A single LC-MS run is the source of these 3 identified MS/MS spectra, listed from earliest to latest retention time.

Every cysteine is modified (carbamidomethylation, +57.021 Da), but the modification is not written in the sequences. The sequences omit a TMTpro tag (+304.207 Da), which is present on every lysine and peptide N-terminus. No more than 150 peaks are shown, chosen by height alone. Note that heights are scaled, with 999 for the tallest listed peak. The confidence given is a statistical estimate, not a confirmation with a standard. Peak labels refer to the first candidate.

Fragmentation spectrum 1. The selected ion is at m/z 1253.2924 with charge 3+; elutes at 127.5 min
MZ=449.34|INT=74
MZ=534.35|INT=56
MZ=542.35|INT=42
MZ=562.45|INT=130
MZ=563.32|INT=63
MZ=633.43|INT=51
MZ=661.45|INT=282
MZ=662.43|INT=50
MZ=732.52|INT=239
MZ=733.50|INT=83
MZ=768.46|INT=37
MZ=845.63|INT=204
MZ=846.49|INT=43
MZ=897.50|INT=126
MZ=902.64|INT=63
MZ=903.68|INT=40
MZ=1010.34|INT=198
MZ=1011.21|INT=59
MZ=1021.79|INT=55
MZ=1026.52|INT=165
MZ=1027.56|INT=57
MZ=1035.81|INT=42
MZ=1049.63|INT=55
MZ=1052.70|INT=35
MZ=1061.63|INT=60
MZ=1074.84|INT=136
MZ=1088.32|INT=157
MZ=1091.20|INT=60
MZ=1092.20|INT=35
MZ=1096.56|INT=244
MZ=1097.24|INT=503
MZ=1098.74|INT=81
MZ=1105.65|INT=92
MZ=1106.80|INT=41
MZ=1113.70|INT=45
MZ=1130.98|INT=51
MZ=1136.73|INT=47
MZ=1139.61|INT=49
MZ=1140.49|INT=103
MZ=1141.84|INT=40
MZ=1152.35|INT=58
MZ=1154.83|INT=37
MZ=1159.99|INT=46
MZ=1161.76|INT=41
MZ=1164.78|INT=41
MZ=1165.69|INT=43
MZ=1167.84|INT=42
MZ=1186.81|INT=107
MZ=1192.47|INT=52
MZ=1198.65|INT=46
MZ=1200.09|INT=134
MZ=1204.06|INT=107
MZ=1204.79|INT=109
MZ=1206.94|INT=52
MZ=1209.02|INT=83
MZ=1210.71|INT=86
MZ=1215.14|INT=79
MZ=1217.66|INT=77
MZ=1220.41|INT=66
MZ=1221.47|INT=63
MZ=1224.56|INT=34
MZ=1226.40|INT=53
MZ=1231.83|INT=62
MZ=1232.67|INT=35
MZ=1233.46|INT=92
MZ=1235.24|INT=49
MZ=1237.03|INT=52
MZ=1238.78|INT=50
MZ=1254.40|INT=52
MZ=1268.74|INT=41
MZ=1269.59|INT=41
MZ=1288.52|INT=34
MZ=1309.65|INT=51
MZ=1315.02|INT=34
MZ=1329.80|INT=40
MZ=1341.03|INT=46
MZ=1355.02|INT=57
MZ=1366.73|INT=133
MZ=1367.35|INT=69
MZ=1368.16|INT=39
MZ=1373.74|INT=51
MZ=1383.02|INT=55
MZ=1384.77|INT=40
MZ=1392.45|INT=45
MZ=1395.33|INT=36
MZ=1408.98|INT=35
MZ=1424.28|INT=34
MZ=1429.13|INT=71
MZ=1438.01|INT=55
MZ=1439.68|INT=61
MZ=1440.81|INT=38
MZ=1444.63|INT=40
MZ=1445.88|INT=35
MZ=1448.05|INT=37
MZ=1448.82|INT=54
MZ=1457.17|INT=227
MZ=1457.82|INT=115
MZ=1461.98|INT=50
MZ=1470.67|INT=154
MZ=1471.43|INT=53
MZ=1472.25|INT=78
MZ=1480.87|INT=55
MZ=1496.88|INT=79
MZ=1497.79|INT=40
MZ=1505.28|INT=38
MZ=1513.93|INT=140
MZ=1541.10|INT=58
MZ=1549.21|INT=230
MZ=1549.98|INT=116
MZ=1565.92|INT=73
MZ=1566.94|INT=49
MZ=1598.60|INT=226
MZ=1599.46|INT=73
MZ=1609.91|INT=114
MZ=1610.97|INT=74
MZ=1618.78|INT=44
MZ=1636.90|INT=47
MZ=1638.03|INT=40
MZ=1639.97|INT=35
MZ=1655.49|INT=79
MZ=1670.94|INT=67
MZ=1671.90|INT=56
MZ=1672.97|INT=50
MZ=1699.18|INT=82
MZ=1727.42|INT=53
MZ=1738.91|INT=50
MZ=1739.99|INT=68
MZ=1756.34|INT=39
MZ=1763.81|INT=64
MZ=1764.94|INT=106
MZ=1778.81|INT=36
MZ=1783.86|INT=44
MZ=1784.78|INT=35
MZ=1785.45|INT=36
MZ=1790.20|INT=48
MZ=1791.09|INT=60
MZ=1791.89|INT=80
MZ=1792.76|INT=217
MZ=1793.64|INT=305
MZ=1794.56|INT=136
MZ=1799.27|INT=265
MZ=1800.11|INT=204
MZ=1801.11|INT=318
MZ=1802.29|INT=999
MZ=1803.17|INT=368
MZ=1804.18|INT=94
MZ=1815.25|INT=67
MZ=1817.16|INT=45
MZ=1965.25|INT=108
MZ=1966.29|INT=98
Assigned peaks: {"1026.52": "y9", "1140.49": "y10 +N", "1439.68": "y12 +WL", "1738.91": "y15 +EIG", "1096.56": "y19++", "1457.17": "y26++", "1513.93": "y27++ +L", "1549.21": "y28++ +A", "449.34": "b2 +GS", "562.45": "b3 +L", "661.45": "b4 +V", "732.52": "b5 +A", "845.63": "b6 +L", "902.64": "b7 +G", "1049.63": "b8 +F", "1136.73": "b9 +S", "897.50": "b15++", "1366.73": "b23++", "1395.33": "b24++ +G", "1792.76": "b31++", "1598.60": "b27++ or y29++", "1609.91": "y14 or a14", "1699.18": "y31++ or b29++", "662.43": "b4 M+1", "733.50": "b5 M+1", "846.49": "b6 M+1", "903.68": "b7 M+1", "1027.56": "y9 M+1", "1440.81": "y12 M+1"}
Peptide candidates:
1. GSLVALGFSDGQ[+0.9840]EARPEEIGWLNGYNETTGER	probable, 90%
Precursor mass error: +9.6 ppm | Species: Homo sapiens | Neutral mass: 3756.855 Da

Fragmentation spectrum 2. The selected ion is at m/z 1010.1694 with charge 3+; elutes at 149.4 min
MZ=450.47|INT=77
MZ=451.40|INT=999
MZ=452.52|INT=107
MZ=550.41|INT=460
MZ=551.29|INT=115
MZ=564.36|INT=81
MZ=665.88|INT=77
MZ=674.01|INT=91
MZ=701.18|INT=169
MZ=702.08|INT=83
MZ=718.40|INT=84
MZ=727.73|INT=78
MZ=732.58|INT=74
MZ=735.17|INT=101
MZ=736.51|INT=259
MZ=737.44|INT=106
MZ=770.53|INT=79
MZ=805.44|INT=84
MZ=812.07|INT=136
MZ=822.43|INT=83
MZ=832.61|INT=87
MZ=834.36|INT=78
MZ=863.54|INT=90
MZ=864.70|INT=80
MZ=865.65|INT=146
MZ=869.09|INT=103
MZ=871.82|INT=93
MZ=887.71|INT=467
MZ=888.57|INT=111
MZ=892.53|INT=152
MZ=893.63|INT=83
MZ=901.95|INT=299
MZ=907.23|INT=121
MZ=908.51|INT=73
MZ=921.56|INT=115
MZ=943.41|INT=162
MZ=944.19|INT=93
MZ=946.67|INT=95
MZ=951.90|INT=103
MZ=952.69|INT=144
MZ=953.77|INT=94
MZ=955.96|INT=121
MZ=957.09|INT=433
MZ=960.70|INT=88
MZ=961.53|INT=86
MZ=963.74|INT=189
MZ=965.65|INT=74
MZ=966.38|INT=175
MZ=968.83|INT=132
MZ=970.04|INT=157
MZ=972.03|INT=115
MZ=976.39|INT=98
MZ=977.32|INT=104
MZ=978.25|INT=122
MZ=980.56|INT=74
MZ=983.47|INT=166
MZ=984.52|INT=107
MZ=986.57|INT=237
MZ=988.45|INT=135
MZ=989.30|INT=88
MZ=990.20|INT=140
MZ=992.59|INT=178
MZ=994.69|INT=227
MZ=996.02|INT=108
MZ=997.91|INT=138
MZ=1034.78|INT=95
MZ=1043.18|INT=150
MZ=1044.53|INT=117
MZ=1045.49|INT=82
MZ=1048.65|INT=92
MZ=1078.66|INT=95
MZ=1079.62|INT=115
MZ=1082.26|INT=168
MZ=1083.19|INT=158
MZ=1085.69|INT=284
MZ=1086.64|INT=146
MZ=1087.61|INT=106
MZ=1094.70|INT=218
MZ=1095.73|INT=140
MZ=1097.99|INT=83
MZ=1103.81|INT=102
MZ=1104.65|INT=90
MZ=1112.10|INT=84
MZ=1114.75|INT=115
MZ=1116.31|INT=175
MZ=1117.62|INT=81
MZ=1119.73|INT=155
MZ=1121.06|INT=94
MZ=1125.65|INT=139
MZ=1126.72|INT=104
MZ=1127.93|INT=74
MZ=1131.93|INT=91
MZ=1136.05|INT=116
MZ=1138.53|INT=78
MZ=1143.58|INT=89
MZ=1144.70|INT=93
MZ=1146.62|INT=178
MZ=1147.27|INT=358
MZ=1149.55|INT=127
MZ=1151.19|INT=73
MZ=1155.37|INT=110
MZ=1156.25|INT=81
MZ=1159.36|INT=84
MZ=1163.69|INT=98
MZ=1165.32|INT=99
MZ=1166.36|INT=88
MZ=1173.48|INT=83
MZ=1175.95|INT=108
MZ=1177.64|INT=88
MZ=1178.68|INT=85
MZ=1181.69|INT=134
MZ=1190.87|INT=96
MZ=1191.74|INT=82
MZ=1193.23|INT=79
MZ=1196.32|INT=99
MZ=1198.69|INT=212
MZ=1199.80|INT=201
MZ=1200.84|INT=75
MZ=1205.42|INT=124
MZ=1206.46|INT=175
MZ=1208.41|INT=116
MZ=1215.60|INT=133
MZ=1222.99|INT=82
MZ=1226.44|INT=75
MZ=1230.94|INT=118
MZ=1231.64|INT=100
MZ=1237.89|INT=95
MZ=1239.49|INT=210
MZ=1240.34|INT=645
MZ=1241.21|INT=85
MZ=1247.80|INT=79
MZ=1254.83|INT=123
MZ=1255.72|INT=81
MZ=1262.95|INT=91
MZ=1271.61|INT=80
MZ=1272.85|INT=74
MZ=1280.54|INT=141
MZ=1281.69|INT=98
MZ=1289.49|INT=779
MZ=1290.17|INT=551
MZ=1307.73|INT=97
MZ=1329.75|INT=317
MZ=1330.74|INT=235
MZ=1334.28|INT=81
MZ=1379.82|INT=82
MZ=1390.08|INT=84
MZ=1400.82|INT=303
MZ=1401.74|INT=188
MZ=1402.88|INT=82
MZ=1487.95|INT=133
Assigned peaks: {"451.40": "y1 +K", "550.41": "y2 +V", "865.65": "y4 +EW", "994.69": "y5 +E", "1125.65": "y6 +M", "1254.83": "y7 +E", "727.73": "y9++ +QA", "972.03": "y14++", "986.57": "b6", "1085.69": "b7 +V", "1198.69": "b8 +L", "1329.75": "b9 +M", "1400.82": "b10 +A", "701.18": "b10++", "887.71": "b14++", "1082.26": "b17++ +EME", "1289.49": "b20++ +EWV", "1307.73": "y8-H2O", "718.40": "b4-H2O", "1181.69": "b8-NH3", "736.51": "b4 or y3", "1146.62": "y17++ or b18++", "452.52": "y1 M+1", "551.29": "y2 M+1", "1086.64": "b7 M+1", "1126.72": "y6 M+1", "1199.80": "b8 M+1", "1255.72": "y7 M+1", "1330.74": "b9 M+1", "1401.74": "b10 M+1"}
Peptide candidates:
1. MGQDSYVLMASSQAEMEEWVK selected as M+1	secure, 98%
Species: Homo sapiens | Neutral mass: 3027.486 Da (M+1 peak)

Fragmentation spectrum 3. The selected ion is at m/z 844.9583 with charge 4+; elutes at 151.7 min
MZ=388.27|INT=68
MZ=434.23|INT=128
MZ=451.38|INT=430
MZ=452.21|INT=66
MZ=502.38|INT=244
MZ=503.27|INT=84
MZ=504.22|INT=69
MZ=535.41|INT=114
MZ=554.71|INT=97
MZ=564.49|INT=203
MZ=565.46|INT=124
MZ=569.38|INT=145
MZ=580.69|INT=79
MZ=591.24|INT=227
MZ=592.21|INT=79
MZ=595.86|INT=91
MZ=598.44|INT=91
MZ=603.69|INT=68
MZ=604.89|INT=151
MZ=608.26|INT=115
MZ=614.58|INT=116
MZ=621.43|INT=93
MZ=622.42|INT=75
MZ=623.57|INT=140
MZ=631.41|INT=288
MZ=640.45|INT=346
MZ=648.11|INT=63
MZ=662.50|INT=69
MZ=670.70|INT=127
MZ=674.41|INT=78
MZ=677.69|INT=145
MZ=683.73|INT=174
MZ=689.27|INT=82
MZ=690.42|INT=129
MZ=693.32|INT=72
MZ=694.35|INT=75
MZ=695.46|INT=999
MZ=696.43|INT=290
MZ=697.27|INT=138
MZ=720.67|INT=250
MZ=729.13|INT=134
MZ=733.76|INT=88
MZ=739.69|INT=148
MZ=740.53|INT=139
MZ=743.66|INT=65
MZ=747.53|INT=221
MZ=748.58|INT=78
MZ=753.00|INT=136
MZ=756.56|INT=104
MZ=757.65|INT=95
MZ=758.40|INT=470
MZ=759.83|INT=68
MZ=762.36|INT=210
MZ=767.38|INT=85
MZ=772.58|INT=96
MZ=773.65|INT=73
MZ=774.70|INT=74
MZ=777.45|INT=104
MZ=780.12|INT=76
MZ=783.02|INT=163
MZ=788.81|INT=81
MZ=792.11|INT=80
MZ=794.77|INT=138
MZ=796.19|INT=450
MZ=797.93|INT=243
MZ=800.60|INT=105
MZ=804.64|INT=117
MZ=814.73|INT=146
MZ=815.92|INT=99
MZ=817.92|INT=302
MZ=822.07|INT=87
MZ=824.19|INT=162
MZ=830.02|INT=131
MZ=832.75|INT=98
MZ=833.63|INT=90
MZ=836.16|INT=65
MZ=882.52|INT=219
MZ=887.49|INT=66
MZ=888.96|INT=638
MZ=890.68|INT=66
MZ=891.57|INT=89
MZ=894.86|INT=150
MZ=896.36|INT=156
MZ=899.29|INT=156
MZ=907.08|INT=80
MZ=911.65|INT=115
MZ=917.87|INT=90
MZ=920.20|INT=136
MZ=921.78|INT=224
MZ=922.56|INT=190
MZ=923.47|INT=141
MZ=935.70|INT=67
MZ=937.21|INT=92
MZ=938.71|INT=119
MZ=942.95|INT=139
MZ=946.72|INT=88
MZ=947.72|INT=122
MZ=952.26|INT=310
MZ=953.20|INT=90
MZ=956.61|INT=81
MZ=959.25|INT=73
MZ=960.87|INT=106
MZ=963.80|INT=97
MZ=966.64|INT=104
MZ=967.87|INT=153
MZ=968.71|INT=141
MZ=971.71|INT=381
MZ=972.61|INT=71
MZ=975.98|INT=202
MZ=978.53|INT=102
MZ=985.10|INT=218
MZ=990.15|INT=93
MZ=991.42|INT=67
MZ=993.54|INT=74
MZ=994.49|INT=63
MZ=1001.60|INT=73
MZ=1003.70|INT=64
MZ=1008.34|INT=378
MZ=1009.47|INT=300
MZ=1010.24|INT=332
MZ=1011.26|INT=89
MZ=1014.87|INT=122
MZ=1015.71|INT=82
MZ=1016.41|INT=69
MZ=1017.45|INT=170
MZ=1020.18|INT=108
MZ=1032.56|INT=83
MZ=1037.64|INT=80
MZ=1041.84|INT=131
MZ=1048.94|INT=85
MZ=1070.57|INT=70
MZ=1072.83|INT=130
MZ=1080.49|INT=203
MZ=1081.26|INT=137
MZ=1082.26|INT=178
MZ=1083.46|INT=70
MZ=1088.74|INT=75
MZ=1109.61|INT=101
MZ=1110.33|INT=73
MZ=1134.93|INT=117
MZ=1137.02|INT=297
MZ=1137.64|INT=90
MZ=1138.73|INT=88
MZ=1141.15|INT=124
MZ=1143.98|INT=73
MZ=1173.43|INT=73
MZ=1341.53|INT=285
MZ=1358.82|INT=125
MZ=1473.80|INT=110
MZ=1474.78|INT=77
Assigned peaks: {"451.38": "y1 +K", "598.44": "y2 +F", "695.46": "y3 +P", "952.26": "y11++", "434.23": "b1 +E", "535.41": "b2 +T", "747.53": "b4 +PD", "1358.82": "b9", "1473.80": "b10 +D", "1008.34": "b15-H2O++", "452.21": "y1 M+1", "696.43": "y3 M+1", "748.58": "b4 M+1", "1474.78": "b10 M+1"}
Peptide candidates:
1. ETPDPWQSLDPFDSLESKPFK selected as M+1	secure, 98%
Species: Homo sapiens | Neutral mass: 3375.804 Da (M+1 peak)

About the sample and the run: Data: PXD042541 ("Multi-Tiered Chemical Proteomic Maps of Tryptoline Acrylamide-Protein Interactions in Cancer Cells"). The sample was obtained from Homo sapiens. Experimental condition: strain: Ramos; material: cells. Digestion: trypsin. Fragmentation | CID. MS2 resolution: low (0.5 m/z tolerance).